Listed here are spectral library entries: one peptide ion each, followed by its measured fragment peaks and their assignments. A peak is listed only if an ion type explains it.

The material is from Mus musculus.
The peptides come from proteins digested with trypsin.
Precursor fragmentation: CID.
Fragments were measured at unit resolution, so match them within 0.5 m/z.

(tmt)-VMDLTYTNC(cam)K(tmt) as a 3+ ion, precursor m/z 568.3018
325.83 / 19.0 "y3++"; 376.34 / 83.6 "y1"; 386.26 / 9.8 "b5-H2O++"; 457.99 / 20.8 "y5++"; 467.83 / 78.3 "b6-H2O++"; 477.04 / 25.1 "b6++"; 518.40 / 25.7 "b7-H2O++ or y2-H2O"; 527.37 / 61.7 "b7++"; 536.33 / 38.5 "y2"; 537.43 / 17.2 "y2 M+1"
562.52 / 100.0 "p-H2O+++"; 575.29 / 13.6 "b3 or b8-H2O++"; 584.42 / 9.5 "b8++"; 650.53 / 43.7 "y3"; 651.42 / 11.0 "y3 M+1"; 664.71 / 56.2 "b9++"; 734.40 / 22.4 "y4-NH3"; 751.46 / 19.7 "y4"; 771.52 / 12.4 "b5-H2O"; 789.49 / 32.4 "b5"
790.38 / 13.9 "b5 M+1"; 952.51 / 25.3 "b6"; 953.69 / 16.7 "b6 M+1"; 1053.69 / 13.3 "b7"
Estimated confidence: very high, 99%